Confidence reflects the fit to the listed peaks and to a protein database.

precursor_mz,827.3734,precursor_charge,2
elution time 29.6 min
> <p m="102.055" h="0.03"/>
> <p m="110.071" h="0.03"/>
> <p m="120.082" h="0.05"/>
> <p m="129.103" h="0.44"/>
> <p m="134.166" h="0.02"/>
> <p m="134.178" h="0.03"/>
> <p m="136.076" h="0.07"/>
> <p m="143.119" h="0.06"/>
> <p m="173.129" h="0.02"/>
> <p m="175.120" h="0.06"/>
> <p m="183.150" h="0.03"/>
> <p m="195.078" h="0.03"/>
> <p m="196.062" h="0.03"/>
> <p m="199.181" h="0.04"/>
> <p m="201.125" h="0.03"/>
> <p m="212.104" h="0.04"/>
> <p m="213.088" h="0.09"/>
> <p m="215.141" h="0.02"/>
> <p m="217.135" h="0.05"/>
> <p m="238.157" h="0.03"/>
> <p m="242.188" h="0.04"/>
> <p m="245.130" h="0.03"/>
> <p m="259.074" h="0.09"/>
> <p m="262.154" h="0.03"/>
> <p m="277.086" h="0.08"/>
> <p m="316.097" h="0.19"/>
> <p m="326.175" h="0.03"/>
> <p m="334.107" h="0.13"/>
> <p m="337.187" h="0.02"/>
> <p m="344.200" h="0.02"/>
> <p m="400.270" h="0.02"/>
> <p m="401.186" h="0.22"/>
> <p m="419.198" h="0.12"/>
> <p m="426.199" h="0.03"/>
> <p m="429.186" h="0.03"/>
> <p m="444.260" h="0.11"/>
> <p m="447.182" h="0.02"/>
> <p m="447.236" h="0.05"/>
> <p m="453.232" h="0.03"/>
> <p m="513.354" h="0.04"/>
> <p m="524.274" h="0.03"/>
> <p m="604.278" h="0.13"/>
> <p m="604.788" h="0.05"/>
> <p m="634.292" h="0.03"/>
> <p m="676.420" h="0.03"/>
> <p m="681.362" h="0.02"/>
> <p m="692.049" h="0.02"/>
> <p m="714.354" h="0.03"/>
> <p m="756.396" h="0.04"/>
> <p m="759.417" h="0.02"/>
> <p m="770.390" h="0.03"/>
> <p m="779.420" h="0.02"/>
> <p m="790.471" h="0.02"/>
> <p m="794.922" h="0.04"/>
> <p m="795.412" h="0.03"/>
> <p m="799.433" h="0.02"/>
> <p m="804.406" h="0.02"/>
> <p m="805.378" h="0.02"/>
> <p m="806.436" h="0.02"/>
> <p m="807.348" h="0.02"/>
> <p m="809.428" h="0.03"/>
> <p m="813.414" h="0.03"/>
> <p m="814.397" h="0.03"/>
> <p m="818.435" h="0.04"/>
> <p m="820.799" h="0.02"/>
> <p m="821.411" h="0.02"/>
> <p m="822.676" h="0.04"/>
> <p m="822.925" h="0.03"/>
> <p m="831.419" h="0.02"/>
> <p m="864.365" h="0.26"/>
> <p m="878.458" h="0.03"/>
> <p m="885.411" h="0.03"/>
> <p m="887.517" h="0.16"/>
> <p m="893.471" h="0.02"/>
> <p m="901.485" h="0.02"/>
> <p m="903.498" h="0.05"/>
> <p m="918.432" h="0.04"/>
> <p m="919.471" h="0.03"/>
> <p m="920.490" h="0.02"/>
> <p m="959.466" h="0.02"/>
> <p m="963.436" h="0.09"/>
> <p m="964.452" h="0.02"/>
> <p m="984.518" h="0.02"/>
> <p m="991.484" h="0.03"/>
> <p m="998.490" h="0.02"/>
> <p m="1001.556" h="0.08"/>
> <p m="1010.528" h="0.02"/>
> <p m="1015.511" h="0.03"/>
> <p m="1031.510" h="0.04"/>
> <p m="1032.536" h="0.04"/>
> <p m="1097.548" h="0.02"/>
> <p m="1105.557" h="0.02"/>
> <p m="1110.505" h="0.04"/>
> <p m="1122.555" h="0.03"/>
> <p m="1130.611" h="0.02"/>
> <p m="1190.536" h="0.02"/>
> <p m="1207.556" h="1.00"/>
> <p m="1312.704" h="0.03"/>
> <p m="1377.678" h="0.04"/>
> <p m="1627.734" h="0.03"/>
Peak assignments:
mz,ion
1207.56,y12
864.37,y9
316.10,b3-18
604.28,y12^2
334.11,b3
213.09,b2-64
963.44,y10
259.07,b2-18
277.09,b2
175.12,y1
447.24,y5
217.14,internal-PF-28
120.08,immonium F
1110.51,y11
1377.68,y14
245.13,internal-PF
429.19,b4-18
102.06,a1
1190.54,y12-17
344.20,internal-PFV
807.35,y8
Top hit: EM[+15.9949]GIPFVGMNDSGGAR
Confidence: 0.99
Mods: oxidation on M2; Molecular formula: C68H108N20O24S2; Mass error: +2.2 ppm; Intensity explained: 43%; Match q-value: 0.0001; Protein match: Acetyl-CoA carboxylase, carboxyltransferase component (SAMN02745219_00002, A0A1M6A4P3)

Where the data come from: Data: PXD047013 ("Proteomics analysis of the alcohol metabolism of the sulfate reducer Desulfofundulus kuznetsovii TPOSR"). The sample was obtained from Desulfofundulus sp. TPOSR. Experimental condition: strain: TPOSR (DSM 110707); genome: GCF_011393055.1; material: cells; treatment: lactate (20 mM) as electron donor; time: mid-exponential phase. Protein digestion was performed with trypsin. Which instrument and fragmentation? Orbitrap Exploris 480 and HCD.